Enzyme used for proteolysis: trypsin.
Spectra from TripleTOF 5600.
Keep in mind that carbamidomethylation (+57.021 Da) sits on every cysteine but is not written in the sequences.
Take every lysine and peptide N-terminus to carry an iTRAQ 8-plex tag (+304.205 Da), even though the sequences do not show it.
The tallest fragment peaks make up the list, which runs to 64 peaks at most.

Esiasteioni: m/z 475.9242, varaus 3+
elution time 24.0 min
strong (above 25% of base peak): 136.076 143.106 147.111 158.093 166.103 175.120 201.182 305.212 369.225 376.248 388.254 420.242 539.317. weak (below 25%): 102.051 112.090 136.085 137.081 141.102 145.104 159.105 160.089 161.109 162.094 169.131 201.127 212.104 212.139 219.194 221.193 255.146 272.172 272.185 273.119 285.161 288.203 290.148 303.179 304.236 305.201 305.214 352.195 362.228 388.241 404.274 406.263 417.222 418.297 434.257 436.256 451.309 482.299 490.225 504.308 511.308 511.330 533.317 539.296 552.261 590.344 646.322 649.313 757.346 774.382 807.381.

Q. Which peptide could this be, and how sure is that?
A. AYLQGVAEDR, 99%

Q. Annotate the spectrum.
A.
136.076  immonium Y
137.081  immonium Y M+1
158.093  y1-NH3
175.120  y1
273.119  y2-NH3
290.148  y2
305.214  cleaved tag
376.248  b1
490.225  y4
511.330  a2
539.317  b2
646.322  y6
757.346  y7-NH3
774.382  y7

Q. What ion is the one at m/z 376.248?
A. Peak m/z 376.248 -> b1: the first residue (A), charge 1+.